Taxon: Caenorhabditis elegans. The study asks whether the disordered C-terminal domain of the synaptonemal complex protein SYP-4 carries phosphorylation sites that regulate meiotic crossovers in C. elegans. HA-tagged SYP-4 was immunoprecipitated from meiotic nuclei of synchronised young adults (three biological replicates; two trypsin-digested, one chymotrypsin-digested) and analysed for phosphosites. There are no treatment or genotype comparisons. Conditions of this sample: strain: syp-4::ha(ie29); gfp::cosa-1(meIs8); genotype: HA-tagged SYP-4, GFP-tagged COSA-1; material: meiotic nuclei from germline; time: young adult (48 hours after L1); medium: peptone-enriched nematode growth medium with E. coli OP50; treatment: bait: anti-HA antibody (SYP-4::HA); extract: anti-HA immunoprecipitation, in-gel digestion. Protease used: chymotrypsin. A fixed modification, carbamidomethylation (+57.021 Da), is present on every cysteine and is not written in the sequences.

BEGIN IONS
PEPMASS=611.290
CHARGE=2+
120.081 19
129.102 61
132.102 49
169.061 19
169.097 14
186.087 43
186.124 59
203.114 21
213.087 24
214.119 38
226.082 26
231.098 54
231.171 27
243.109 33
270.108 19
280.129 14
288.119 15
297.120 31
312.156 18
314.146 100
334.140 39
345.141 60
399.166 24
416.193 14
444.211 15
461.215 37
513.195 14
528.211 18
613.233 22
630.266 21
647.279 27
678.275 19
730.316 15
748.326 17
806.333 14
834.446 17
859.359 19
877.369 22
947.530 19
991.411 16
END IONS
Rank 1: ANQFGETENVL
Confidence in the match: 99%
Modified residues: none; Chemical formula: C52H80N14O20; Theoretical neutral mass: 1220.5673 Da; Protein: Lupus La protein (ssb-1, O01806); Protein positions: 130-140; Observed mass: 1220.565 Da
Explained peaks:
120.081	imm F
132.102	y1+
169.061	b2-NH3+
186.087	b2+
231.171	y2+
270.108	internal GET-H2O
288.119	internal GET
297.120	b3-NH3+
314.146	b3+
334.140	internal FGE
345.141	internal TEN
444.211	internal TENV
461.215	b4+
647.279	b6+
730.316	b7-H2O+
748.326	b7+
859.359	b8-H2O+
877.369	b8+
991.411	b9+